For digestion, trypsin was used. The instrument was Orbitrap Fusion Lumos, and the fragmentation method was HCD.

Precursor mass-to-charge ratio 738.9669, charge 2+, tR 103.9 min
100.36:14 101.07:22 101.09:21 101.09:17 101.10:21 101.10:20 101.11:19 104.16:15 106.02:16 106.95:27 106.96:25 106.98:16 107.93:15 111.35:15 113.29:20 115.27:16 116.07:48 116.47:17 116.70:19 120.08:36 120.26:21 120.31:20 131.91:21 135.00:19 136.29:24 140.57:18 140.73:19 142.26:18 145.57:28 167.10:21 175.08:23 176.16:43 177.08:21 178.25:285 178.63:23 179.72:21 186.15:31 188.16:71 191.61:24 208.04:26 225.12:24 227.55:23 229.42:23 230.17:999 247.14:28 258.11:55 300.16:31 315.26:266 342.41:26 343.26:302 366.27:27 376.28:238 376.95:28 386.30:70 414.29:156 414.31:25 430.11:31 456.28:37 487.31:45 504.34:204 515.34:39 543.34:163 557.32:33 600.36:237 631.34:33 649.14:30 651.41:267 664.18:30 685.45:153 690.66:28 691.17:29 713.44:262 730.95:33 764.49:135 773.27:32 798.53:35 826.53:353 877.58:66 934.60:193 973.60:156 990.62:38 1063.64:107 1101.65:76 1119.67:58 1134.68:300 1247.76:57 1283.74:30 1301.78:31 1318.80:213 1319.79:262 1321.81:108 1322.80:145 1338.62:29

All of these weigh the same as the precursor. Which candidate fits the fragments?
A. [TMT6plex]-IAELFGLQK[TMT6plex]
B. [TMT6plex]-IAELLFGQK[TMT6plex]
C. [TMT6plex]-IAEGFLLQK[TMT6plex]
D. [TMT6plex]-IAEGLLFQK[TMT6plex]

[TMT6plex]-IAEGLLFQK[TMT6plex], candidate D. Matched b and y ions stand at 10 for A, 10 for B, 12 for C and 16 for D.

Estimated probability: 99%
Annotated peaks: tag ion 230.17, b6 826.53, b1 343.26, y8 1134.68, y3 651.41, a1 315.26, b5 713.44, y1 376.28, b4 600.36, y2 504.34, y6 934.60, b3 543.34, b2 414.29, b7 973.60, a5 685.45, y4 764.49, y7 1063.64, b8 1101.65, a2 386.30, y5 877.58, internal AEG 258.11, y2-NH3 487.31, a3 515.34, F immonium 120.08, a6 798.53, internal EGL 300.16, Q immonium 101.07